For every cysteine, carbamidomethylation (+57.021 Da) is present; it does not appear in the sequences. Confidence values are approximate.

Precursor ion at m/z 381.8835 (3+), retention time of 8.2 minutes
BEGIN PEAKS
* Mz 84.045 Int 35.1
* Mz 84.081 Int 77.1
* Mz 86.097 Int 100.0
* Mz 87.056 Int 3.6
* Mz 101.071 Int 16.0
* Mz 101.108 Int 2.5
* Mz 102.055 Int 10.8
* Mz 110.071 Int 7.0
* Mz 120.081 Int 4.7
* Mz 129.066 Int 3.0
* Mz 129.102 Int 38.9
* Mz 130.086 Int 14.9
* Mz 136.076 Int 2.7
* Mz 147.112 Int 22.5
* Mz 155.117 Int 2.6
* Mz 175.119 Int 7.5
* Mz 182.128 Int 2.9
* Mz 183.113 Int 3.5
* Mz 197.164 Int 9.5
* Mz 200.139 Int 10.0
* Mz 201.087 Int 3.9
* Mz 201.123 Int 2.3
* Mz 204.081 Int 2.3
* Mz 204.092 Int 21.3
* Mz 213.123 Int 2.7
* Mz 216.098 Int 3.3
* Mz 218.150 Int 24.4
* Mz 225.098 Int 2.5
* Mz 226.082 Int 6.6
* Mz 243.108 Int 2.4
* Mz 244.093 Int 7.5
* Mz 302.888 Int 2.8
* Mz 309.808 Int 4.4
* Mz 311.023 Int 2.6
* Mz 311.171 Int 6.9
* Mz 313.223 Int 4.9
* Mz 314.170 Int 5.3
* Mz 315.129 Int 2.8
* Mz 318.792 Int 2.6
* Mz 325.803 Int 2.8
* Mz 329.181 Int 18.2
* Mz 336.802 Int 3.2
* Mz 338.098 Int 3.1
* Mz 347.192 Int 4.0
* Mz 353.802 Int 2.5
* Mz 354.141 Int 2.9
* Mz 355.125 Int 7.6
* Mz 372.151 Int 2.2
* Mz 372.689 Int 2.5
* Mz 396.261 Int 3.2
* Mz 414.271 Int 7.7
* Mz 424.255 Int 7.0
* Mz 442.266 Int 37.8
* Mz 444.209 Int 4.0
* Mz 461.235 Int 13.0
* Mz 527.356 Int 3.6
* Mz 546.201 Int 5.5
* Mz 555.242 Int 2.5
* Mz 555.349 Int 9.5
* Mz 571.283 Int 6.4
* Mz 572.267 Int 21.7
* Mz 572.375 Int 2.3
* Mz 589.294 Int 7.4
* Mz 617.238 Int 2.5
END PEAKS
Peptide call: KAELLQNEAK
Confidence in the match: 99%
Modified residues: none; Molecular formula: C49H86N14O17; Precursor mass error: -0.8 ppm; Intensity explained: 82%; Bonds covered: 8 of 9; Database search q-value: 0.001; From protein: Laminin subunit beta-1 (Lamb1, P02469); Protein positions: 1718-1727; Species: Mus musculus; Stretches of unproven order: K1-A2
Interpreted peaks: E-H2O immonium at 84.045, K-NH3 immonium at 84.081, L/I immonium at 86.097, N immonium at 87.056, Q immonium at 101.071, a1 at 101.108, E immonium at 102.055, y1-H2O at 129.102, y1-NH3 at 130.086, y1 at 147.112, b2-H2O at 182.128, b2-NH3 at 183.113, b2 at 200.139, AE internal at 201.087, y2-NH3 at 201.123, b4-NH3^2+ at 213.123, NE-CO internal at 216.098, y2 at 218.150, NE-H2O internal at 226.082, QN internal at 243.108, NE internal at 244.093, b3-H2O at 311.171, AEL internal at 314.170, NEA internal at 315.129, b3 at 329.181, y3 at 347.192, QNE-H2O internal at 354.141, QNE internal at 372.151, a4 at 414.271, b4-H2O at 424.255, b4 at 442.266, y4-NH3 at 444.209, y4 at 461.235, a5 at 527.356, b5 at 555.349, y5-H2O at 571.283, y5-NH3 at 572.267, y5 at 589.294

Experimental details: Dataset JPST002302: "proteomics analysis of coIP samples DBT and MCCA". Organism(s): Mus musculus. Sample conditions: treatment: IgG control pull-down. Protein digestion was performed with trypsin. Data were collected with HCD fragmentation on Q Exactive.